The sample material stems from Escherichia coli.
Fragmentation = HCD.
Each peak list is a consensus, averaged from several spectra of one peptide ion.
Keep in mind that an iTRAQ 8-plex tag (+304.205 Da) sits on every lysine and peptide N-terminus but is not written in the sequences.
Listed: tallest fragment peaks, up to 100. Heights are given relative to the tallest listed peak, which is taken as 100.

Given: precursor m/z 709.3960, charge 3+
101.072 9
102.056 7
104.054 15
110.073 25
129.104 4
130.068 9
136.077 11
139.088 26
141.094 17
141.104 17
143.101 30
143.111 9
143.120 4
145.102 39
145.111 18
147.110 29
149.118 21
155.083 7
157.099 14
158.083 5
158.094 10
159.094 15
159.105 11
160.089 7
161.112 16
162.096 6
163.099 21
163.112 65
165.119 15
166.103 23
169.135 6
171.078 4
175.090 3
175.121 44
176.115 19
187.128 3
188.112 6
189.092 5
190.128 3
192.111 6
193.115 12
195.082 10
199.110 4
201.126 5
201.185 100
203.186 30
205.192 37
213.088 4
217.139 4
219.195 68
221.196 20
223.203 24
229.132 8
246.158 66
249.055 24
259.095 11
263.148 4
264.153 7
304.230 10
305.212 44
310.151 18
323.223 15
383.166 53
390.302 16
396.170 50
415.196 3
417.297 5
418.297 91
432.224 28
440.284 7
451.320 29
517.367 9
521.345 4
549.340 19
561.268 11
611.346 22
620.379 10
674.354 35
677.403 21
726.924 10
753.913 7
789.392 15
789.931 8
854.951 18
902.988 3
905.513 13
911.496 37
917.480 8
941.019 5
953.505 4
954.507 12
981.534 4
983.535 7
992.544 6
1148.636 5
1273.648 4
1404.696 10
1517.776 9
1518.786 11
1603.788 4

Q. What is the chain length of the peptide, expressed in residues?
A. 14 residues in total.

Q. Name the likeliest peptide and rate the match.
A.
#1 IMAGIDKDIEGEAR (confidence 99%)

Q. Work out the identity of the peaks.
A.
b1	418.297
y2	246.158
cleaved tag	305.212
y1	175.121
y6	674.354
y4	432.224
y8^2	611.346
b4	677.403
b2	549.340
y13^2	854.951
a1	390.302
immonium M	104.054
b6	905.513
y5	561.268
b3	620.379
b8^2	726.924
y1-NH3	158.094
y2-NH3	229.132
y11^2	753.913
immonium E	102.056
b12^2	941.019
a2	521.345
y4-NH3	415.196

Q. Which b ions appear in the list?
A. b1, b2, b3, b4, b6, b8 and b12.

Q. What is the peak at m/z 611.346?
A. m/z 611.346 is labelled y8^2, which refers to the last 8 residues (KDIEGEAR), charge 2+.